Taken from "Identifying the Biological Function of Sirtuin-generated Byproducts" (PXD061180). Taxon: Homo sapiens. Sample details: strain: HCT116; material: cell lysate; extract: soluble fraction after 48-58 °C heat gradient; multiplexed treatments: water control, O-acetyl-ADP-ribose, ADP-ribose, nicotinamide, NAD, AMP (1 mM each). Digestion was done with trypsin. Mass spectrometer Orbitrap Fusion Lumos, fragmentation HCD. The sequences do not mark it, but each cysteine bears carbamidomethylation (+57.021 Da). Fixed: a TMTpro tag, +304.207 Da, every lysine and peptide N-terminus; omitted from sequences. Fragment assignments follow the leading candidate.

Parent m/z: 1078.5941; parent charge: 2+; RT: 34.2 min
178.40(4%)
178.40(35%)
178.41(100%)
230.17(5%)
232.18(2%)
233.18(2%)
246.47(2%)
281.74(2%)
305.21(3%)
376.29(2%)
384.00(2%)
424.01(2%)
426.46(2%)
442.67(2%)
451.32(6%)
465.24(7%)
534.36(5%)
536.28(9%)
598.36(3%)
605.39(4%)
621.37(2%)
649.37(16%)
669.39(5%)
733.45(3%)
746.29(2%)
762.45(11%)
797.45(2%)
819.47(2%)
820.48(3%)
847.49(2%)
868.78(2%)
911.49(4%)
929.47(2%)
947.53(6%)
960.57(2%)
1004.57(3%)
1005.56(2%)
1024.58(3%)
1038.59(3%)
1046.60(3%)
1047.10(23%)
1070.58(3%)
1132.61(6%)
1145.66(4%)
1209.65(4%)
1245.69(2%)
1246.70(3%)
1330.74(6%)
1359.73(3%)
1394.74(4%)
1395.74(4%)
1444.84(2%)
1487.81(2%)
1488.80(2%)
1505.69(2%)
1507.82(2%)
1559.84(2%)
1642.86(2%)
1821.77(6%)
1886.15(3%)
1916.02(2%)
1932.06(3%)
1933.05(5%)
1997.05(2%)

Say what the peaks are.
451.32 → y1
598.36 → y2
669.39 → y3
797.45 → y4
911.49 → y5
1024.58 → y6
1209.65 → y8
1394.74 → y10
1507.82 → y11
465.24 → b1
536.28 → b2
649.37 → b3
762.45 → b4
819.47 → b5
947.53 → b6
1132.61 → b8
1245.69 → b9
1359.73 → b10
1487.81 → b11
534.36 → y2-CH4SO
605.39 → y3-CH4SO
733.45 → y4-CH4SO
847.49 → y5-CH4SO
960.57 → y6-CH4SO
1145.66 → y8-CH4SO
1330.74 → y10-CH4SO
621.37 → a3
1046.60 → precursor-CH4SO++
305.21 → tag ion
1246.70 → b9 isotope
1395.74 → y10 isotope
1488.80 → b11 isotope

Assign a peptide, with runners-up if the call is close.
CALIGQGQLNQAM[Oxidation]K - very strong